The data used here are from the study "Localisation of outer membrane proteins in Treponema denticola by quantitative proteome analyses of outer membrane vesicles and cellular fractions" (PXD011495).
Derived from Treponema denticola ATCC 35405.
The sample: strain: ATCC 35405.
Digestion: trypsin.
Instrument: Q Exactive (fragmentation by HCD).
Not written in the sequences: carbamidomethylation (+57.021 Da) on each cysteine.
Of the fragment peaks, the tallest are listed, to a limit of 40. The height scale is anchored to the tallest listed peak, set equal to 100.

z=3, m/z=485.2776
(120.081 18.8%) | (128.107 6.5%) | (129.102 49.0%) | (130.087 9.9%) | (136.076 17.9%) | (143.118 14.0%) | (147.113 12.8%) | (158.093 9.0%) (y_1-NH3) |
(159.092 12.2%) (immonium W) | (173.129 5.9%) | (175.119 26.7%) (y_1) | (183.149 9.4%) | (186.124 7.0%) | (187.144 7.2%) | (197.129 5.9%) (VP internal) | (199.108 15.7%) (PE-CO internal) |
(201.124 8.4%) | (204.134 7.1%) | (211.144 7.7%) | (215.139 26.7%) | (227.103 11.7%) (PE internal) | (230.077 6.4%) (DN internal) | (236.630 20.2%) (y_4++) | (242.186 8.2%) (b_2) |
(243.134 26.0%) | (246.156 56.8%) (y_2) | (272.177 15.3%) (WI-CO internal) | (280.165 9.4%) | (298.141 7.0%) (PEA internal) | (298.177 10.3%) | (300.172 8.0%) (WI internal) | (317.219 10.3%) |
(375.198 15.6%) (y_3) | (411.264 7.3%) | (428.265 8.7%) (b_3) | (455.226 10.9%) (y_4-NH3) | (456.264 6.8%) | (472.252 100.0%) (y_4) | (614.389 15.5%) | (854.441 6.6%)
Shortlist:
1. IKWILDNVPEAR (confidence 98%)
Mods: none | Monoisotopic mass: 1452.8089 Da | Error: +1.4 ppm | Explained intensity: 53% | Precursor neutral mass: 1452.811 Da